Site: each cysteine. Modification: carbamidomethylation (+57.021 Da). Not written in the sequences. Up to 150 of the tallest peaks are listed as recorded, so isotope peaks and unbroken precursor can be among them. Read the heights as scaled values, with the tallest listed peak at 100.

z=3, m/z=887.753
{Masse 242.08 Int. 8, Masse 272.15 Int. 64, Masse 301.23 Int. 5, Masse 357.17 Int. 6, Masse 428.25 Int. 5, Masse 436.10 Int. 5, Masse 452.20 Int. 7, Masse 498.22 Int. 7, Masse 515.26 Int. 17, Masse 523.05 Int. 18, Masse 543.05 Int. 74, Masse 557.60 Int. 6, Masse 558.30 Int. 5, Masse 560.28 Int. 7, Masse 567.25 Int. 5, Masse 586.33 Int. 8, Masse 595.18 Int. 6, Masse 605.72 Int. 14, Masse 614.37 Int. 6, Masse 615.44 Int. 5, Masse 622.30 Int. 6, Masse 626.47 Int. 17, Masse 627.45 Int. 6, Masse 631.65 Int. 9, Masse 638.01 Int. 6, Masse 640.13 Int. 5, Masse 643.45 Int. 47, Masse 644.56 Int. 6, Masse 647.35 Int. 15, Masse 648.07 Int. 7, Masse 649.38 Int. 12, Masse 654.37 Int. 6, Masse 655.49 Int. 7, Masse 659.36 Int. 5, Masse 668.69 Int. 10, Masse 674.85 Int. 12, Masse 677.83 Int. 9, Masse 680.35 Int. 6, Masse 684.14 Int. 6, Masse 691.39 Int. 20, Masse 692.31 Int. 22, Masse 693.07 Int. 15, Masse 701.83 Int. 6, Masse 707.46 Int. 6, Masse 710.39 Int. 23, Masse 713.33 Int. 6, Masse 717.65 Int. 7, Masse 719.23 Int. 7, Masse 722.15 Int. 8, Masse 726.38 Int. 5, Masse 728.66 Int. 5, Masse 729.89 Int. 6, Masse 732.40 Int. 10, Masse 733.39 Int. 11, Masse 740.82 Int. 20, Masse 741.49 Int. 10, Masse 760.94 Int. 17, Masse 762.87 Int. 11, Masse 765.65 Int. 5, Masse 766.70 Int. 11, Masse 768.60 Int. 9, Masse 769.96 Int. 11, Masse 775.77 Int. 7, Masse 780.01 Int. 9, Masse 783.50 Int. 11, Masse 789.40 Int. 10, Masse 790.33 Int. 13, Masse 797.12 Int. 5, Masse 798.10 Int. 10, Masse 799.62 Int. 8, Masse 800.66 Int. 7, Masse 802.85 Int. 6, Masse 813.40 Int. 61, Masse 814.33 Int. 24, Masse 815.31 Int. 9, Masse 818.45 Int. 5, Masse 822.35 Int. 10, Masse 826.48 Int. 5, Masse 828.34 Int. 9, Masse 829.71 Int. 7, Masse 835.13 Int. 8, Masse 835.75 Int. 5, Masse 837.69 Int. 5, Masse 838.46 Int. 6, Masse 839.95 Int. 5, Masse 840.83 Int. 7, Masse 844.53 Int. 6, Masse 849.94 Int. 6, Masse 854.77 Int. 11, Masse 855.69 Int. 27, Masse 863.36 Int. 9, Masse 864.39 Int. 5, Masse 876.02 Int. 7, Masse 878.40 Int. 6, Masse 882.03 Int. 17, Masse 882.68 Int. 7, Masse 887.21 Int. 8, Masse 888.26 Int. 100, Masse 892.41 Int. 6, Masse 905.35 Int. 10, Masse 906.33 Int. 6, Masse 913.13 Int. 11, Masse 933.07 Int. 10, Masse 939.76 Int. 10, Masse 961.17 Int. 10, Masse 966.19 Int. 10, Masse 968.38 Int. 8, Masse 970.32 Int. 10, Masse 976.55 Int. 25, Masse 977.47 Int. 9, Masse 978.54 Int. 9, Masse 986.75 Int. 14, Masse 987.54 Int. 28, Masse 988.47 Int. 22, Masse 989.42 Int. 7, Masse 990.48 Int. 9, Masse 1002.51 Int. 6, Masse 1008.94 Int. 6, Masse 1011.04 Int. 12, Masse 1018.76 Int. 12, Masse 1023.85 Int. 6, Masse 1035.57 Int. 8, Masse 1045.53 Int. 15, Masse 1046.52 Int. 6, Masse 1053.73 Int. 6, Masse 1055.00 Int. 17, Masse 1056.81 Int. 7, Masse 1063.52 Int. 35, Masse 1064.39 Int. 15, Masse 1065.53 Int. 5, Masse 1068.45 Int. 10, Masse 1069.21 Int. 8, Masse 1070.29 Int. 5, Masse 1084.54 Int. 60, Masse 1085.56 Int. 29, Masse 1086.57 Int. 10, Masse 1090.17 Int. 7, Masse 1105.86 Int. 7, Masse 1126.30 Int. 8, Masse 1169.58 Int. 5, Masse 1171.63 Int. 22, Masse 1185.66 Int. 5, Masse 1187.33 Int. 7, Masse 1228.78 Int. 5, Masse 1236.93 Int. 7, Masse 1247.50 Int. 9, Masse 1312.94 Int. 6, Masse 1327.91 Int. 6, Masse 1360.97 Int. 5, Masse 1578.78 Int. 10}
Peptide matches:
1. PGPAEAPSPTASPSGDASPPATAPYDPR - highly likely
PTMs: none | Elemental formula: C115H173N31O42 | Intensity explained: 27% | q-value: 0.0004 | Residues whose order the peaks leave open: P1-E5, A6-A11, P13-D16, P20-A23, Y25-D26, P27-R28
Ion assignments: 543.05 -> y10++; 272.15 -> y2; 1084.54 -> y10; 1063.52 -> b12; 1085.56 -> y10 isotope; 987.54 -> y9; 976.55 -> b11; 710.39 -> b16++; 988.47 -> y9 isotope; 1171.63 -> y11; 882.03 -> precursor-H2O+++; 1045.53 -> b12-H2O; 647.35 -> y5; 1064.39 -> b12 isotope; 789.40 -> b18++; 977.47 -> b11 isotope; 1035.57 -> a12; 1056.81 -> b24++; 452.20 -> b5; 1046.52 -> b12-H2O isotope

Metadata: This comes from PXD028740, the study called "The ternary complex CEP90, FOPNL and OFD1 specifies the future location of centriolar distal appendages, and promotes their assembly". This sample is of Homo sapiens origin. Conditions of this sample: strain: HEK293 Flp-In T-REx; material: centrosome-nucleus complexes; extract: streptavidin pull-down (BioID). The peptides result from digestion with trypsin. Instrument: Orbitrap Fusion, CID. Low-resolution MS/MS; allow 0.5 m/z on fragment masses.